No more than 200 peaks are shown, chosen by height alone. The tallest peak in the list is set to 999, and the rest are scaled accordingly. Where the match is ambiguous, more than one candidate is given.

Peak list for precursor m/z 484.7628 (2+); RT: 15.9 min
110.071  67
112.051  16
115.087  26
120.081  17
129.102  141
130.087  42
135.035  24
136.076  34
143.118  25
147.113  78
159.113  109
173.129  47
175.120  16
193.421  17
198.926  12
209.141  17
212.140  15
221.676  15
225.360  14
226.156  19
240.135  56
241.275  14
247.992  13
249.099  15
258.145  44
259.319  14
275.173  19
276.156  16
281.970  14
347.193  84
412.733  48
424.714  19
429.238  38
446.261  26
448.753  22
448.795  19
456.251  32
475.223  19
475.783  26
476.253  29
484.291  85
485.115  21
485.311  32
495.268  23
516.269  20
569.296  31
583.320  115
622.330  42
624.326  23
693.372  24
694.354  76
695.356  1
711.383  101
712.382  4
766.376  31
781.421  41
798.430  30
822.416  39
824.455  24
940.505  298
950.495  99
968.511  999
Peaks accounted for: 147.113 y1 +K, 276.156 y2 +E, 347.193 y3 +A, 446.261 y4 +V, 583.320 y5 +H, 711.383 y6 +Q, 824.455 y7 +L, 412.733 y7++, 456.251 y8++ +S, 258.145 b3 +GSL, 622.330 b6 +QHV, 693.372 b7 +A, 822.416 b8 +E, 129.102 y1-H2O, 130.087 y1-NH3, 429.238 y4-NH3, 694.354 y6-NH3, 240.135 b3-H2O, 476.253 parent-NH3++, 968.511 parent, 110.071 immonium H, 695.356 y6-NH3 isotope, 712.382 y6 isotope
Top candidate: GSLQHVAEK
Probability: 99%
Modifications: none
Precursor error: +2.4 ppm
Share of listed intensity explained: 61%
Bond coverage: 8 of 8
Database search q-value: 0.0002
Source protein: C-type lectin domain family 1 member A (CLEC1A, Q8NC01)
Position in protein: 112-120

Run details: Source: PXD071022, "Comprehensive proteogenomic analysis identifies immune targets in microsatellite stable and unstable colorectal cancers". Source organism: Homo sapiens. The sample: material: primary tumor tissue (colon); clinical group: colorectal adenocarcinoma; extract: HLA class I peptides (W6/32 immunoprecipitation). No protease digestion was performed before the peptides were measured. Spectra from Orbitrap Ascend.